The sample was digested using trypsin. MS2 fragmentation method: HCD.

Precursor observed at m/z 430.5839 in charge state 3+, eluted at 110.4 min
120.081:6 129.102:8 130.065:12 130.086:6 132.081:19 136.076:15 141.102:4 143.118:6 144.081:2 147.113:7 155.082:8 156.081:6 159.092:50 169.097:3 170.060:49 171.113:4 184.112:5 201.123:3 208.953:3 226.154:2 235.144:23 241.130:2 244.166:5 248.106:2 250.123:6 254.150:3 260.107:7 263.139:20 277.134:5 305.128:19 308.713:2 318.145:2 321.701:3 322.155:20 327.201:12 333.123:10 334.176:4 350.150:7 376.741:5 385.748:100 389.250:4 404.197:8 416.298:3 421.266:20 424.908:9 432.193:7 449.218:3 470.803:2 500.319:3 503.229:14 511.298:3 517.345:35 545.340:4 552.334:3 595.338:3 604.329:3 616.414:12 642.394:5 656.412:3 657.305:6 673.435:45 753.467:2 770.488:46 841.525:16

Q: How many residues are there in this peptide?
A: Length: 11 residues.

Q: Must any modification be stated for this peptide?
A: None.

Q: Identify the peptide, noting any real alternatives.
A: {"WYVAPGVTRIK": 0.99}

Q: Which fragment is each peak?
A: y1-H2O at 129.10; y1-NH3 at 130.09; immonium Y at 136.08; int. AP-CO at 141.10; int. VA-CO at 143.12; y1 at 147.11; int. PG at 155.08; immonium W at 159.09; int. AP at 169.10; int. VA at 171.11; int. VT at 201.12; int. YV-CO at 235.14; int. PGV at 254.15; int. YV at 263.14; y5 2+ at 308.71; a2 at 322.16; int. YVA at 334.18; b2 at 350.15; y7-H2O 2+ at 376.74; y7 2+ at 385.75; y3 at 416.30; y8 2+ at 421.27; parent-NH3 3+ at 424.91; b3 at 449.22; y9 2+ at 470.80; y4-NH3 at 500.32; int. PGVTR at 511.30; y4 at 517.35; y10 2+ at 552.33; y5 at 616.41; y6-NH3 at 656.41; y6 at 673.44; y7-NH3 at 753.47; y7 at 770.49; y8 at 841.53